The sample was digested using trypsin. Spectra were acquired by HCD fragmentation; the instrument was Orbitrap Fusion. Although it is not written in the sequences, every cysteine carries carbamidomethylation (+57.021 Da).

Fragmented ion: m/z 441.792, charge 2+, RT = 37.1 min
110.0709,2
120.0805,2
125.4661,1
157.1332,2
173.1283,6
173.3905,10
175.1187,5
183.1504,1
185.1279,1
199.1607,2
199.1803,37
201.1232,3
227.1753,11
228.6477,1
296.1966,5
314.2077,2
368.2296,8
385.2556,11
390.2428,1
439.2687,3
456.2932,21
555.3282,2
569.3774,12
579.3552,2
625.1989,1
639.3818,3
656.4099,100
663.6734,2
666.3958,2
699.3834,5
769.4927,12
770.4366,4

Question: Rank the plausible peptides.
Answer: LLSIAPLR [99%]

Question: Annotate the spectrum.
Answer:
| m/z | ion |
|---|---|
| 157.1332 | internal IA-CO |
| 173.1283 | internal LS-CO |
| 175.1187 | y1 |
| 185.1279 | internal IA |
| 199.1803 | a2 |
| 201.1232 | internal LS |
| 227.1753 | b2 |
| 228.6477 | y4++ |
| 296.1966 | b3-H2O |
| 314.2077 | b3 |
| 368.2296 | y3-NH3 |
| 385.2556 | y3 |
| 439.2687 | y4-NH3 |
| 456.2932 | y4 |
| 569.3774 | y5 |
| 639.3818 | y6-NH3 |
| 656.4099 | y6 |
| 769.4927 | y7 |

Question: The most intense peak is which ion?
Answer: That peak, m/z 656.4099, is y6: the last 6 residues (SIAPLR), charge 1+.

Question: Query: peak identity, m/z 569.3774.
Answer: You are looking at y5 at m/z 569.3774, which corresponds to the last 5 residues (IAPLR), charge 1+.

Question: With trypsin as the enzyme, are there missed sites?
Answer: No.